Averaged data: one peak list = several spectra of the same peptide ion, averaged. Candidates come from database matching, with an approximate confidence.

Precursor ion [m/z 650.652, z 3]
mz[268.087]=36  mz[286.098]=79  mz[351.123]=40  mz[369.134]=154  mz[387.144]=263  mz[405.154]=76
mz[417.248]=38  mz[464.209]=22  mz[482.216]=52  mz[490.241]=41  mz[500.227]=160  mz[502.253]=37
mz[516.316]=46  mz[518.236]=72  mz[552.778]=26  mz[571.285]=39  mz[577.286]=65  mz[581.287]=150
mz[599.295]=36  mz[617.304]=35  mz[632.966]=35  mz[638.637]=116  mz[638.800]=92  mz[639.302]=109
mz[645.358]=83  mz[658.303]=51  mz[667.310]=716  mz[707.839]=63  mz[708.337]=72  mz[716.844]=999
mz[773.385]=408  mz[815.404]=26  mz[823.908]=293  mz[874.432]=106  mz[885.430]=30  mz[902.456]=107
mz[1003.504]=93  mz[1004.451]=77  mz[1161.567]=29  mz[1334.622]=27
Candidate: DSTTIVGDGTTQEEVNKR 0.99
Mods: none
Molecular formula: C78H132N24O34
Matched intensity: 86%
Bond coverage: 13 of 17
Peak annotations:
417.25: y3
516.32: y4
645.36: y5
902.46: y7
1003.50: y8
502.25: y8++
552.78: y9++
1161.57: y10
581.29: y10++
638.80: y11++
667.31: y12++
716.84: y13++
773.39: y14++
823.91: y15++
874.43: y16++
405.15: b4
518.24: b5
617.30: b6
885.43: y7-NH3
658.30: y12-H2O++
707.84: y13-H2O++
708.34: y13-NH3++
286.10: b3-H2O
387.14: b4-H2O
500.23: b5-H2O
599.30: b6-H2O
490.24: a5
639.30: y11++ isotope

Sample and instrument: Sampled organism(s): Zea mays. The technique used to fragment the peptides was CID.